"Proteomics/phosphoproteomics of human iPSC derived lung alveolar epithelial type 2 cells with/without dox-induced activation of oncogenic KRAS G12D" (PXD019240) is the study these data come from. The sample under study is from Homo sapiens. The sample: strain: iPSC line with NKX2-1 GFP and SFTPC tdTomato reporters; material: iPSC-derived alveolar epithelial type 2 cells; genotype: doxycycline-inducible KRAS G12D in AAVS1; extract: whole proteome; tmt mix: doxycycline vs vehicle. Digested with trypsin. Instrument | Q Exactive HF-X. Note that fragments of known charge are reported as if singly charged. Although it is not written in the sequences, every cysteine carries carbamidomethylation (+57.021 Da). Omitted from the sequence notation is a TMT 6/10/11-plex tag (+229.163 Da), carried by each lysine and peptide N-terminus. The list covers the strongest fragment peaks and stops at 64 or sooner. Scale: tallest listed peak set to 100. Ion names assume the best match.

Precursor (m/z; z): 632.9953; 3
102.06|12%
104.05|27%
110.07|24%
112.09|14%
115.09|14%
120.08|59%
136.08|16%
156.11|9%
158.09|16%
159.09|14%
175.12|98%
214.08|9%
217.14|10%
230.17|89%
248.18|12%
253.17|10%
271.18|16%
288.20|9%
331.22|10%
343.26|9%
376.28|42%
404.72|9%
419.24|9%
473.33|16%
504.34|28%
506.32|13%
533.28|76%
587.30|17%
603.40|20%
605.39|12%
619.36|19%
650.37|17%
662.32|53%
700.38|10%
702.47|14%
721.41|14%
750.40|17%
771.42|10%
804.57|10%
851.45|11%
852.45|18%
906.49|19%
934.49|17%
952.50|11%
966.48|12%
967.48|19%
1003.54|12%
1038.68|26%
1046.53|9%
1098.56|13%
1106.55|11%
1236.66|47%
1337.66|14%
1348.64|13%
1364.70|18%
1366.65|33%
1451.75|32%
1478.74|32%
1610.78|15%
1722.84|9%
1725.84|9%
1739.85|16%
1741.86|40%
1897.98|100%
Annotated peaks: 102.06 Imm-E, 104.05 Imm-M, 112.09 Imm-R-NH3, 158.09 y(1)-NH3, 175.12 y(1), 230.17 intact tag, 271.18 y(2)-NH3, 288.20 y(2), 331.22 b(1), 419.24 y(3), 533.28 b(3), 619.36 y(5), 662.32 b(4), 750.40 y(6), 851.45 y(7), 966.48 y(8), 1046.53 b(7), 1364.70 y(11), 1478.74 b(11)
Candidate: TSDELRDTMSLMIR [99%]
Modifications: only the fixed ones | Chemical formula: C75[13C]4H138N21[15N]O27S2 | Calculated monoisotopic mass: 1895.9648 Da | Matched intensity: 38% | Protein: General transcription factor 3C polypeptide 5 (GTF3C5, Q9Y5Q8) | Protein positions: 443-456 | Organism: Homo sapiens | Order taken from the database: S2-D3, L5-R6, S10-L11